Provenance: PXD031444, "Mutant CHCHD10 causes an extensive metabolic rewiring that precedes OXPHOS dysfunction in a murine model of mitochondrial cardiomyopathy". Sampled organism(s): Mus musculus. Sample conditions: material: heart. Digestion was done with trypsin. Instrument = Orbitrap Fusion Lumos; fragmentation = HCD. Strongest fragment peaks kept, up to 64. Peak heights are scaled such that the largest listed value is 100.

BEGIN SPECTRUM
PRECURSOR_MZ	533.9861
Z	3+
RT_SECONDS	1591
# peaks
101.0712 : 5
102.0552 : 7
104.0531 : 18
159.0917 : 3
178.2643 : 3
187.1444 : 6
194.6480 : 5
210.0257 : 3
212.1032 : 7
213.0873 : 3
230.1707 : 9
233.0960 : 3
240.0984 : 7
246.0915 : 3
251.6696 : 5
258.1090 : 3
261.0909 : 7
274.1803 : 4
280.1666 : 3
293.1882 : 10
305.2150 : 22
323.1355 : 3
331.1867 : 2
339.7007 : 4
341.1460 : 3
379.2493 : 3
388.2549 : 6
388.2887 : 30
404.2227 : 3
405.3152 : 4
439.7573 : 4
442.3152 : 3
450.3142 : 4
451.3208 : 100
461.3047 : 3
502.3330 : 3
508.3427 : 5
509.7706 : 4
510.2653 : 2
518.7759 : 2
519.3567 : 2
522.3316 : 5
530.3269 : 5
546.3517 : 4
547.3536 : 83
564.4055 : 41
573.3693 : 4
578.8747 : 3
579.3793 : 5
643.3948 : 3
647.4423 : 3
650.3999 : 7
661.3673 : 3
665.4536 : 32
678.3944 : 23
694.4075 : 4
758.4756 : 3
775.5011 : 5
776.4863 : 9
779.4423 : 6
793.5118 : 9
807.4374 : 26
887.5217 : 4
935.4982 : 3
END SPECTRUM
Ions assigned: 101.0712 is imm Q; 102.0552 is imm E; 104.0531 is imm M; 233.0960 is internal-ME-28; 240.0984 is internal-EQ-18; 246.0915 is internal-NM; 258.1090 is internal-EQ; 261.0909 is internal-ME; 274.1803 is b2^2; 305.2150 is tag ion; 331.1867 is b3-17^2; 339.7007 is b3^2; 388.2549 is y4-18^2; 404.2227 is b4^2; 405.3152 is a1; 451.3208 is y1; 509.7706 is b6-18^2; 510.2653 is b6-17^2; 518.7759 is b6^2; 519.3567 is a2; 530.3269 is b2-17; 547.3536 is b2; 564.4055 is y2; 647.4423 is y3-18; 650.3999 is a3; 661.3673 is b3-17; 665.4536 is y3; 678.3944 is b3; 775.5011 is y4-18; 776.4863 is y4-17; 779.4423 is a4; 793.5118 is y4; 807.4374 is b4; 935.4982 is b5
Assignment: K[+304.2071]NMEQTIK[+304.2071]
Estimated confidence: leaning
Close rivals: [+304.2071]-KNMEQTIK[+304.2071] (doubtful)
The doubt is over which residue is modified.
Neutral mass: 1598.936 Da